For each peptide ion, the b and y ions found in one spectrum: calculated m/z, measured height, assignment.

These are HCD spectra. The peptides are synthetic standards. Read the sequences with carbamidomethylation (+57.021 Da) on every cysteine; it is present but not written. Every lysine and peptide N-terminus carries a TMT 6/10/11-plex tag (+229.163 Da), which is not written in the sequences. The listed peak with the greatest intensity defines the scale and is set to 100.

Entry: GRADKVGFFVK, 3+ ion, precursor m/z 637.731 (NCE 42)
287.192	8	b1
315.182	18	b4++
376.276	100	y1
443.293	15	b2
475.344	27	y2
493.811	9	b5++
514.330	8	b3
543.345	3	b6++
571.856	9	b7++
622.413	18	y3
629.357	68	b4
641.918	18	y7++
645.390	22	b8++
718.924	12	b9++
734.950	3	y9++
768.459	7	b10++
769.481	8	y4
826.502	19	y5
925.571	5	y6

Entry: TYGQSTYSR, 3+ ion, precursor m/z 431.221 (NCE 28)
175.119	11	y1
262.151	11	y2
371.180	4	y6++
425.214	41	y3
494.281	88	b2
526.262	33	y4
551.303	17	b3
613.294	100	y5
679.361	3	b4
741.353	5	y6
798.374	18	y7

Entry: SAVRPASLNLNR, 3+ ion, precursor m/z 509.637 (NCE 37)
175.119	64	y1
289.162	7	y2
317.202	8	b1
322.208	68	b4++
370.734	1	b5++
388.239	49	b2
402.246	9	y3
406.253	5	b6++
442.751	11	y8++
449.769	21	b7++
487.308	38	b3
506.311	27	b8++
516.289	23	y4
520.802	2	y9++
563.333	100	b9++
570.336	4	y10++
619.875	23	b10++
629.373	19	y5
643.409	2	b4
676.896	39	b11++
716.405	36	y6
787.442	15	y7
884.495	68	y8
1011.615	1	b8
1125.658	4	b9

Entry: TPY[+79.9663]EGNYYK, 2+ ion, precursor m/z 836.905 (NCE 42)
331.218	100	b1
376.276	78	y1
539.339	55	y2
671.300	2	b3
702.402	24	y3
800.343	5	b4
816.445	10	y4
857.364	2	b5
873.467	27	y5
971.407	6	b6
1002.509	12	y6
1134.471	2	b7
1342.592	8	y8

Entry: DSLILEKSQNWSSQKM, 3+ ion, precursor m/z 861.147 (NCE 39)
345.197	78	b1
432.229	74	b2
507.316	36	y2
545.313	100	b3
629.395	17	b7++
635.375	15	y3
658.397	72	b4
672.911	10	b8++
722.407	26	y4
736.940	10	b9++
771.481	36	b5
793.961	25	b10++
809.439	33	y5
841.458	8	y10++
887.001	8	b11++
900.524	23	b6
905.980	3	y11++
930.517	5	b12++
962.522	5	y12++
974.033	4	b13++
995.518	14	y6
1019.064	4	y13++
1038.062	2	b14++
1109.561	10	y7
1119.122	3	y15++
1237.620	5	y8
1257.782	3	b7
1324.652	8	y9

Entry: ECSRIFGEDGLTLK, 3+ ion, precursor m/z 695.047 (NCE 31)
295.707	1	y3++
359.213	5	b1
376.276	23	y1
381.692	8	b4++
489.360	15	y2
511.768	3	b6++
519.243	3	b2
540.279	1	b7++
590.407	24	y3
604.800	14	b8++
662.314	100	b9++
703.492	4	y4
747.366	11	b11++
760.513	58	y5
797.890	8	b12++
854.432	5	b13++
862.964	5	y13++
875.540	9	y6
1004.583	3	y7
1061.604	4	y8
1208.672	1	y9
1323.620	3	b9

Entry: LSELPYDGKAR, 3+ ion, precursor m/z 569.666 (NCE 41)
175.119	29	y1
246.156	7	y2
330.721	90	y4++
343.254	23	b1
388.235	3	y5++
430.286	23	b2
518.293	24	y7++
559.329	100	b3
574.835	12	y8++
639.356	2	y9++
660.435	27	y4
672.413	47	b4
682.872	9	y10++
731.421	3	b9++
766.940	5	b10++
769.466	2	b5
932.529	2	b6
938.526	6	y6
1035.578	32	y7
1047.556	9	b7
1104.578	1	b8
1148.662	4	y8
1277.705	2	y9
1364.737	4	y10

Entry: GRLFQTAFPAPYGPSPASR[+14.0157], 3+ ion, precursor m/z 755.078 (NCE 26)
189.135	5	y1
343.185	2	y7++
416.256	3	b5++
424.717	2	y8++
444.257	3	y4
466.779	4	b6++
473.243	76	y9++
502.298	18	b7++
508.762	4	y10++
557.288	41	y11++
575.832	87	b8++
624.359	20	b9++
628.341	17	y6
630.822	13	y12++
659.877	100	b10++
685.363	20	y7
708.404	2	b11++
789.935	14	b12++
818.446	12	b13++
848.426	7	y8
910.488	4	b15++
910.970	3	y17++
945.479	44	y9
1003.589	7	b7
1016.516	8	y10
1038.049	3	b18++
1113.569	27	y11
1150.657	22	b8
1318.747	13	b10

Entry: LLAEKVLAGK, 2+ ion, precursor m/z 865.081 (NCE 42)
343.254	100	b1
376.276	33	y1
433.297	46	y2
456.338	66	b2
504.334	48	y3
507.342	10	b5++
527.375	43	b3
537.376	10	y6++
556.876	9	b6++
601.897	3	y7++
613.418	4	b7++
617.418	38	y4
637.416	5	y8++
656.418	43	b4
693.958	7	y9++
716.487	19	y5
1013.676	42	b5
1073.745	7	y6
1112.744	30	b6
1202.787	5	y7
1225.828	15	b7
1273.824	9	y8
1296.865	9	b8
1353.887	3	b9
1386.908	6	y9

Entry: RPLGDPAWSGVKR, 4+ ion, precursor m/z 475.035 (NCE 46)
175.119	31	y1
193.639	6	b1++
242.166	1	b2++
266.692	1	y2++
298.708	2	b3++
316.226	2	y3++
327.218	7	b4++
344.737	4	y4++
377.228	2	y8+++
384.732	100	b5++
386.271	9	b1
388.253	7	y5++
433.258	16	b6++
468.777	10	b7++
481.293	10	y6++
516.811	12	y7++
532.377	3	y2
561.817	2	b8++
565.338	24	y8++
605.333	1	b9++
633.843	1	b10++
651.362	1	y10++
653.430	4	b4
688.467	2	y4
768.457	18	b5
775.499	6	y5
865.509	1	b6
936.546	4	b7
961.578	3	y6
1032.615	3	y7
1129.668	2	y8